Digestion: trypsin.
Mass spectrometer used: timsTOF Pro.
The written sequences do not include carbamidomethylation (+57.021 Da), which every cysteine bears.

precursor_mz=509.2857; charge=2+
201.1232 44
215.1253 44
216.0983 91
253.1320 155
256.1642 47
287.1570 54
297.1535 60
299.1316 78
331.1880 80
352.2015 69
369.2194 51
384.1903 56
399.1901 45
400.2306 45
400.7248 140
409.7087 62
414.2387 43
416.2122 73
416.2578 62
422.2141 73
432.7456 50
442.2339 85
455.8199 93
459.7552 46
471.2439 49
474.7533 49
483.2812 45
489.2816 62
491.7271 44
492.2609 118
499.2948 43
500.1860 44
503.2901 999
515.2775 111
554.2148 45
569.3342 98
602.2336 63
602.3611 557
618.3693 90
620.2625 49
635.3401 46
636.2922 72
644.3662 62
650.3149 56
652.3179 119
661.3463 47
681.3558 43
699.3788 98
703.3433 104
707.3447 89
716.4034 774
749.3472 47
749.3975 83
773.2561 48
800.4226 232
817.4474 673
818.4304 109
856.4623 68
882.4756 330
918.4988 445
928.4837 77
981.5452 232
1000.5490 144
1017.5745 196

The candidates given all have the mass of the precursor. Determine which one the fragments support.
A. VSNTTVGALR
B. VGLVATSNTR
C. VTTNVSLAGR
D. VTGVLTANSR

The answer is VTTNVSLAGR, option C. Compare the matched b and y ions: 3 for A, 2 for B, 10 for C and 5 for D.

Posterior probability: 99%
Explained peaks: 201.1232 -> b2; 216.0983 -> internal TN; 399.1901 -> b4-NH3; 400.2306 -> y8-H2O++; 416.2122 -> b4; 416.2578 -> y4; 459.7552 -> y9++; 503.2901 -> y5; 515.2775 -> b5; 602.3611 -> y6; 699.3788 -> y7-NH3; 716.4034 -> y7; 800.4226 -> y8-NH3; 817.4474 -> y8; 918.4988 -> y9